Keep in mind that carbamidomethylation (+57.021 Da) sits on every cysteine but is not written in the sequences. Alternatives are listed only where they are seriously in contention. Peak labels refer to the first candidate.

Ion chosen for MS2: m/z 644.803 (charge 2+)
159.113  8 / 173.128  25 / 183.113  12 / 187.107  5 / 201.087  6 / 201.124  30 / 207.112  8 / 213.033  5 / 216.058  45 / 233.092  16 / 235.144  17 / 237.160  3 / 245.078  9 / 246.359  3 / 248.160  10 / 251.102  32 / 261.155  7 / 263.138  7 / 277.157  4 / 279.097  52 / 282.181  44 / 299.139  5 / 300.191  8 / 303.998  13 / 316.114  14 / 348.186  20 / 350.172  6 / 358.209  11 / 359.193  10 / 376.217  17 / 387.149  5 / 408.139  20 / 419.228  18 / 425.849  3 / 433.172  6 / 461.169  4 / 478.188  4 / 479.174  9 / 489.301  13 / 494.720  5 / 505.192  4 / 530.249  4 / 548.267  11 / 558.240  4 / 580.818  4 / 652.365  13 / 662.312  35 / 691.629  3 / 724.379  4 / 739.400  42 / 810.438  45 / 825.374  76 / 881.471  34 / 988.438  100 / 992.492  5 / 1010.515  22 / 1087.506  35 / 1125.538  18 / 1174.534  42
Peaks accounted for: 279.10: b2+ | 810.44: y7+ | 739.40: y6+ | 881.47: y8+ | 251.10: a2+ | 1010.52: y9+ | 408.14: b3+ | 1125.54: y10+ | 376.22: y3+ | 316.11: int DEA | 652.37: y5+ | 489.30: y4+ | 358.21: y3-H2O+ | 359.19: y3-NH3+ | 248.16: y2+ | 479.17: b4+ | 387.15: int DEAA | 992.49: y9-H2O+ | 461.17: b4-H2O+
Call: YDEAASYIQTK
Match probability: 90%
Modified residues: none
Chemical formula: C57H85N13O21
Calculated mass: 1287.5983 Da
Matched intensity: 36%
Backbone bonds with an ion: 9 of 10
Taxon: Danio rerio
Neutral mass: 1287.591 Da
Order not fixed by the main ion series: T10-K11
Further peaks fit a co-eluting peptide: ISVYYNEASGGK (2+, m/z 644.31): 201.12: b2+ | 261.16: y3+ | 300.19: b3+ | 348.19: y4+ | 419.23: y5+ | 548.27: y6+ | 662.31: y7+ | 825.37: y8+ | 988.44: y9+ | 1087.51: y10+ | 1174.53: y11+

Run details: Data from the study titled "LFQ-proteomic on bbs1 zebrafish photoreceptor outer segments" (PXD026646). Sample origin: Danio rerio. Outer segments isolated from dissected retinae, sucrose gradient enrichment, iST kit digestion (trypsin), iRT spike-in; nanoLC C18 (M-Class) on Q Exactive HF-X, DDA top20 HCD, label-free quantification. The sample was digested using trypsin. The fragmentation method was HCD.